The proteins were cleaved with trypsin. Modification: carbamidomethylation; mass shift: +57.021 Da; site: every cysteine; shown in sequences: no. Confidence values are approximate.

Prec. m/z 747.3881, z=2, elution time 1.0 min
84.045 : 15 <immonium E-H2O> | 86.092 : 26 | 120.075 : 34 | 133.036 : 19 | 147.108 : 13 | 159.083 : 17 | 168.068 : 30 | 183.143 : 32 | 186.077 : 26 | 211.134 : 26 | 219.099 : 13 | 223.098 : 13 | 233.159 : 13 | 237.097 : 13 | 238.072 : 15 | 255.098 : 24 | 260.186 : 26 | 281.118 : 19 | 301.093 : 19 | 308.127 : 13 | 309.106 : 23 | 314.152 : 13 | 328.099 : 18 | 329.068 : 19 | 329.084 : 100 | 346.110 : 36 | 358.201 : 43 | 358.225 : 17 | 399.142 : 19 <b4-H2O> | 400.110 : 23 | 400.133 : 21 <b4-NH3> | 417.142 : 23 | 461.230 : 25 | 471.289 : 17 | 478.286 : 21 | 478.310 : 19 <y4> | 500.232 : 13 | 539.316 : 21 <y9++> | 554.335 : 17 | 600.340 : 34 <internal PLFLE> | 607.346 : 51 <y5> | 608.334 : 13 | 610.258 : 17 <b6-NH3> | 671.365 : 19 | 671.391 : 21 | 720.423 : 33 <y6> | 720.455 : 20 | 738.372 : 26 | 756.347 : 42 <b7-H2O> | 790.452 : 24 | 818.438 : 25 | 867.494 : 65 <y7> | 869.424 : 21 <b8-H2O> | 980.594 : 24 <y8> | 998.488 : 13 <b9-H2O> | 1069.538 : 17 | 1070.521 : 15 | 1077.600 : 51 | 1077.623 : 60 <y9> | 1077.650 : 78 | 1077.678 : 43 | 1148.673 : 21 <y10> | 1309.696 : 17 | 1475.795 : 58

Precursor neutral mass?
1492.762 Da, the result of (m/z minus 1.00728) times 2.

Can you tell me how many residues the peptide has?
13 residues long.

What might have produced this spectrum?
QGCAPLFLEAFIK (confidence 99%)

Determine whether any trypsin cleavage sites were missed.
Missed sites: 0.